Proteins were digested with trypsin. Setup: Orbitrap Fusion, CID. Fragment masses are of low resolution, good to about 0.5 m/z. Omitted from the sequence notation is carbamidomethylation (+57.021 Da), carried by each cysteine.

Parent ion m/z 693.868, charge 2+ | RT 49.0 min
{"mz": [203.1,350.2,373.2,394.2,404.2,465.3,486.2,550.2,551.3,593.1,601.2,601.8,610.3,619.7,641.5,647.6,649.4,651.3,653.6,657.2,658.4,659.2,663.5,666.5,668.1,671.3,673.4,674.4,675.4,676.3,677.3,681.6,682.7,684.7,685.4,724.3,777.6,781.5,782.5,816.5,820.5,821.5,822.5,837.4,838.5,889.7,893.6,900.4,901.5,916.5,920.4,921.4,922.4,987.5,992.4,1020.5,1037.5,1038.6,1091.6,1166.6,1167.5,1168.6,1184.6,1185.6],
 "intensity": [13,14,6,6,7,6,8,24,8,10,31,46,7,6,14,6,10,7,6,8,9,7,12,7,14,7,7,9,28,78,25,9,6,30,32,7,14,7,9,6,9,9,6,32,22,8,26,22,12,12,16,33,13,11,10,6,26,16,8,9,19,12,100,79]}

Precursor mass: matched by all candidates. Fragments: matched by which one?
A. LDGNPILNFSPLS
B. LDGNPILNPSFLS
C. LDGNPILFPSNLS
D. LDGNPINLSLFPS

D, i.e. LDGNPINLSLFPS.

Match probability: 0.99
Peak assignments:
| m/z | ion |
|---|---|
| 1184.6 | b11+ |
| 1185.6 | b11+ iso1 |
| 837.4 | b8+ |
| 684.7 | precursor-H2O++ |
| 1037.5 | b10+ |
| 550.2 | y5+ |
| 838.5 | b8+ iso1 |
| 1167.5 | b11-NH3+ |
| 1038.6 | b10+ iso1 |
| 350.2 | y3+ |
| 777.6 | y7+ |
| 203.1 | y2+ |
| 663.5 | y6+ |
| 1168.6 | b11-NH3+ iso1 |
| 987.5 | y9+ |
| 820.5 | b8-NH3+ |
| 1166.6 | b11-H2O+ |
| 551.3 | y5+ iso1 |
| 610.3 | b6+ |
| 724.3 | b7+ |
| 1020.5 | b10-NH3+ |